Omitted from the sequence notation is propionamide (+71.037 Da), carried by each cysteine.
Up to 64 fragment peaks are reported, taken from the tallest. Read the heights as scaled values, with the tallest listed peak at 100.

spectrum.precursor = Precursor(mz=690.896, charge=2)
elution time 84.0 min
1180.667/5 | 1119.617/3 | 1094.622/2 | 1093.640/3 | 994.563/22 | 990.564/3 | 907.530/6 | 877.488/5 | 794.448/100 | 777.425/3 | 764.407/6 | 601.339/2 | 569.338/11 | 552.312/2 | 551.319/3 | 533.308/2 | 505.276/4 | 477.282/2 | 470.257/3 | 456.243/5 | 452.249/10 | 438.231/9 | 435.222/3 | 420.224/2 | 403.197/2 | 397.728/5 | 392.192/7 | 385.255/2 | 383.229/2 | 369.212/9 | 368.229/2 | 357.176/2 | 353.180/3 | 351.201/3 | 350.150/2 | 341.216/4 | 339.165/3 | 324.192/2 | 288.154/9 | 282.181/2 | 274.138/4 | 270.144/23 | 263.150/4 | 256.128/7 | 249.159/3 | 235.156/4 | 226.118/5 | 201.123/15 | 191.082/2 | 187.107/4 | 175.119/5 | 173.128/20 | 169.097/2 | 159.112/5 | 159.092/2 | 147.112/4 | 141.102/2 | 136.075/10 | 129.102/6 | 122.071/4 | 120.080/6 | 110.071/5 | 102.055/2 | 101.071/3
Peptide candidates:
1. STVVSTAVALAAYK [0.85]
2. anything else [0.15]
PTMs: none; Theoretical neutral mass: 1379.7660 Da; Matched intensity: 26%; Backbone bonds with an ion: 6 of 13; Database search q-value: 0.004; Organism: Homo sapiens; Observed mass: 1379.777 Da
Assigned peaks:
- b3-H2O, 270.144
- y10, 994.563
- imm. Y, 136.075
- y4, 452.249
- b4-H2O, 369.212
- b3, 288.154
- y1-H2O, 129.102
- y9, 907.530
- b5-H2O, 456.243
- y1, 147.112
- y11, 1093.640
- y4-NH3, 435.222
- y7++, 368.229

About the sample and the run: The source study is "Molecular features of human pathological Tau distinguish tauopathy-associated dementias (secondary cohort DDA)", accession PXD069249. The material is from Homo sapiens. The sample: material: brain tissue, Brodmann area 39; extract: sarkosyl-insoluble fraction; clinical group: progressive supranuclear palsy. Proteins were subjected to digestion with trypsin. Note that the data were acquired on Q Exactive HF with HCD fragmentation.